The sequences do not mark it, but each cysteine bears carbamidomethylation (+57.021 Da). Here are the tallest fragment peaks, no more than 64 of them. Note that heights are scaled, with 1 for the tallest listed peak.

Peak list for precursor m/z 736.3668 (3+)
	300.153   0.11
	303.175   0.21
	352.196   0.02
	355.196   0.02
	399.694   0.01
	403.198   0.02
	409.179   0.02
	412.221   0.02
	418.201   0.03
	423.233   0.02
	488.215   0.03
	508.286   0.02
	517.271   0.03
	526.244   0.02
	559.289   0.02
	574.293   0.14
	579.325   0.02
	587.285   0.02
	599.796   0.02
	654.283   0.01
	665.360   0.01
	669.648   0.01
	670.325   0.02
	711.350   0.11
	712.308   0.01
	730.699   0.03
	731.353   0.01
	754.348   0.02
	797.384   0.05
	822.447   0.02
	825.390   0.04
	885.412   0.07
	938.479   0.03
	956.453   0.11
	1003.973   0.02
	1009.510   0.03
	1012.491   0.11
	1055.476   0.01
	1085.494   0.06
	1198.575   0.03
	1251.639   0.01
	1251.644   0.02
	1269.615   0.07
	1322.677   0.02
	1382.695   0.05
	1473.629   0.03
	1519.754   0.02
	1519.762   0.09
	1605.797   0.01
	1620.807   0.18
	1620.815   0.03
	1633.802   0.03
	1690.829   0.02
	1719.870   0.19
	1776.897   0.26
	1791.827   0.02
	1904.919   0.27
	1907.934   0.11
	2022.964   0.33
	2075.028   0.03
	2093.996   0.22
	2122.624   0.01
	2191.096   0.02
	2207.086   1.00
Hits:
1. LADMGVTHLALEASSHGVDQR (very high, 99%)
Modifications: none; Monoisotopic mass: 2206.0801 Da; Mass error: -0.7 ppm; Intensity explained: 87%; Bonds covered: 19 of 20; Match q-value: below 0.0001; Protein: UDP-N-acetylmuramoyl-L-alanyl-D-glutamate--2,6-diaminopimelate ligase (murE, Q9A595); Measured neutral mass: 2206.079 Da; Residues the ladder does not order: Q20-R21
Explained peaks: 303.175: y2 | 418.201: y3 | 517.271: y4 | 574.293: y5 | 711.350: y6 | 399.694: y7++ | 885.412: y8 | 956.453: y9 | 1085.494: y10 | 1198.575: y11 | 599.796: y11++ | 1269.615: y12 | 1382.695: y13 | 1519.762: y14 | 1620.807: y15 | 1719.870: y16 | 1776.897: y17 | 1907.934: y18 | 2022.964: y19 | 2093.996: y20 | 300.153: b3 | 488.215: b5 | 587.285: b6 | 825.390: b8 | 938.479: b9 | 1009.510: b10 | 1251.639: b12 | 1322.677: b13 | 1633.802: b16 | 1690.829: b17 | 1904.919: b19 | 670.325: b7-H2O | 559.289: a6 | 1605.797: a16 | 2207.086: precursor | 352.196: int. THL | 409.179: int. HGVD | 423.233: int. THLA

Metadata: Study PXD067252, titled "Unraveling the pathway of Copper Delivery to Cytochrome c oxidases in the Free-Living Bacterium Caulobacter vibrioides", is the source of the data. The sample was obtained from Caulobacter vibrioides NA1000. Conditions of this sample: strain: NA1000; material: whole cells. The digesting enzyme was trypsin. The instrument used was timsTOF Pro.